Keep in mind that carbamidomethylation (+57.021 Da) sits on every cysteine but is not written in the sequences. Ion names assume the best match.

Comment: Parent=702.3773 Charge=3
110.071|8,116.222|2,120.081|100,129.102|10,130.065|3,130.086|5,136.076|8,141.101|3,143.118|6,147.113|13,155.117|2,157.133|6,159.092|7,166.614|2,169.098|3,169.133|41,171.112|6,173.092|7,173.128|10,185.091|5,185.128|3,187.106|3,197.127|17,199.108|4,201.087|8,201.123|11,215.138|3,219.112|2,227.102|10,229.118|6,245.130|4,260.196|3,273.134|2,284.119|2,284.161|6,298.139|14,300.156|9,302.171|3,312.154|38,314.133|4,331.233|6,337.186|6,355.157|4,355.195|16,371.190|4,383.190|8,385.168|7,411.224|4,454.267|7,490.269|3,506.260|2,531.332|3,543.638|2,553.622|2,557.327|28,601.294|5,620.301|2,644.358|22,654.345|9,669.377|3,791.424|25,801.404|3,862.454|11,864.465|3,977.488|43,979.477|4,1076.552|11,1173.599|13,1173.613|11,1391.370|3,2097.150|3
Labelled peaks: 147.113 (y1), 260.196 (y2), 331.233 (y3), 557.327 (y5), 644.358 (y6), 791.424 (y7), 862.454 (y8), 977.488 (y9), 1076.552 (y10), 1173.613 (y11), 201.123 (b2), 129.102 (y1-H2O), 130.086 (y1-NH3), 801.404 (y15-H2O^2), 173.128 (a2), 143.118 (int(AV-CO)), 157.133 (int(AI-CO)), 169.133 (int(PV-CO)), 171.112 (int(AV)), 173.092 (int(TA)), 185.091 (int(SP)), 185.128 (int(AI)), 197.127 (int(PV)), 199.108 (int(PE-CO)), 201.087 (int(EA)), 215.138 (int(IT)), 219.112 (int(AF)), 227.102 (int(PE)), 229.118 (int(VE)), 284.161 (int(SIT-H2O)), 298.139 (int(PEA)), 300.156 (int(AVE)), 302.171 (int(SIT)), 312.154 (int(PVD)), 314.133 (int(SPE)), 371.190 (int(AVEA)), 383.190 (int(PVDA)), 385.168 (int(SPEA)), 411.224 (int(PEAI)), 120.081 (immonium F)
Candidates, best first:
1. LSITAVEAFPVDAFSPEAIK (95%)
PTMs: none
Formula: C98H153N21O30
Mass error: +0.4 ppm
Cleavages seen: 11 of 19
Source protein: ATP synthase subunit delta, mitochondrial (DASC09_038030, A0AAV5QQP6)
Position in protein: 104-123
Order not shown by the fragments: L1-S2, I3-F9, P16-E17

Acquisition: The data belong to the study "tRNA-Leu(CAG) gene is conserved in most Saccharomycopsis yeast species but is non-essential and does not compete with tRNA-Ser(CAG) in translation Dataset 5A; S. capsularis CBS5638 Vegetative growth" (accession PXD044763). Source organism: Saccharomycopsis capsularis. Conditions of this sample: strain: CBS5638; material: cells; time: 3 days (vegetative growth); medium: YPD agar. The sample was digested using trypsin. Mass spectrometer used: Q Exactive. The peak lists were processed by MaxQuant, which moves fragments of known charge to their 1+ m/z.